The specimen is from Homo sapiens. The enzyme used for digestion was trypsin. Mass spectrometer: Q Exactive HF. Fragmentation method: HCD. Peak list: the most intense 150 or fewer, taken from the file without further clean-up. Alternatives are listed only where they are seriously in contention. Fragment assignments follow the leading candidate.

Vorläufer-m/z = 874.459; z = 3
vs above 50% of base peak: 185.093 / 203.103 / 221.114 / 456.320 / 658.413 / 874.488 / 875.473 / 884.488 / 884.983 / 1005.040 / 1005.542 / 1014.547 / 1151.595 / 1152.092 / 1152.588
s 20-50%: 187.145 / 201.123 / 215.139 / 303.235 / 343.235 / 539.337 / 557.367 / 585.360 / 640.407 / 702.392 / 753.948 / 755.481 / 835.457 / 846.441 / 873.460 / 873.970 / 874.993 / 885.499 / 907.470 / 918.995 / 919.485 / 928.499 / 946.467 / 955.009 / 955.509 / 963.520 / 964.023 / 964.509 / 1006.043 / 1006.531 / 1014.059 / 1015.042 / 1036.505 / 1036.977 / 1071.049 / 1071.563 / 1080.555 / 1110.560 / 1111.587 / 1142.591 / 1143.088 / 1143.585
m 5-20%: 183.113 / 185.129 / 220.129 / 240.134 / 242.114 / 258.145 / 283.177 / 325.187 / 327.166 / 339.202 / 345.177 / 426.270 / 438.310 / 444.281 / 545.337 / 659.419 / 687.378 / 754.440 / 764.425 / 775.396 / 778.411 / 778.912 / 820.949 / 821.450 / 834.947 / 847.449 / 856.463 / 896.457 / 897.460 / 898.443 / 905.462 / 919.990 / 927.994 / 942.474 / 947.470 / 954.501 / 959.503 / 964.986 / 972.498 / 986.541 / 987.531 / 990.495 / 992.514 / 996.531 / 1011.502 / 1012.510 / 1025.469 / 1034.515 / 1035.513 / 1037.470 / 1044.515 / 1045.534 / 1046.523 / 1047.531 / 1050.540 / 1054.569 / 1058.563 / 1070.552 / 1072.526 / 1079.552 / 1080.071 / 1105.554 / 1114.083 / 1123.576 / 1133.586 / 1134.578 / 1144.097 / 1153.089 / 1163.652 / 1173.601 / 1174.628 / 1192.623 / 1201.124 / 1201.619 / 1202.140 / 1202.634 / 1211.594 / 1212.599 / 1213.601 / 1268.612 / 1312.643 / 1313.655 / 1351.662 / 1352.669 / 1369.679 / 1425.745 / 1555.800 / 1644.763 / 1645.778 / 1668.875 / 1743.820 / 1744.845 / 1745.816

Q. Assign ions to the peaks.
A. y2 +TT 221.114 | b2 +TL 215.139 | b3 +K 343.235 | b4 +L 456.320 | b5 +T 557.367 | b6 +T 658.413 | b14 1555.800 | b14^2+ 778.411 | b15^2+ +L 834.947 | b16^2+ +V 884.488 | b17^2+ +S 927.994 | b18^2+ +A 963.520 | b19^2+ +T 1014.059 | b20^2+ +M 1079.552 | b22^2+ +SG 1151.595 | b23^2+ +V 1201.124 | y2-H2O 203.103 | b4-H2O 438.310 | b6-H2O 640.407 | b17-H2O^2+ 918.995 | b17-NH3^2+ 919.485 | b19-H2O^2+ 1005.040 | b20-H2O^2+ 1070.552 | b21-H2O^2+ 1114.083 | b22-H2O^2+ 1142.591 | b23-NH3^2+ 1192.623 | a2 187.145 | internal VT-H2O 183.113 | internal VT 201.123 | internal VSA-H2O 240.134 | internal VSA 258.145 | internal SGVT 345.177 | internal KLTT 444.281 | b6 13C 659.419 | b14^2+ 13C 778.912 | b16^2+ 13C 884.983 | b17-NH3^2+ 13C 919.990 | b17^2+ 13C 928.499 | b18^2+ 13C 964.023 | b19-H2O^2+ 13C 1005.542 | b19-H2O^2+ 13C2 1006.043 | b20-H2O^2+ 13C 1071.049 | b22-H2O^2+ 13C 1143.088 | b22-H2O^2+ 13C2 1143.585 | b22^2+ 13C 1152.092 | b22^2+ 13C2 1152.588 | b22^2+ 13C3 1153.089 | b23^2+ 13C 1201.619

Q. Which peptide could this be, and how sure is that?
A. TLKLTTPTYGDLNHLVSATMSGVTT - 99%

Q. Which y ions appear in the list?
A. y2.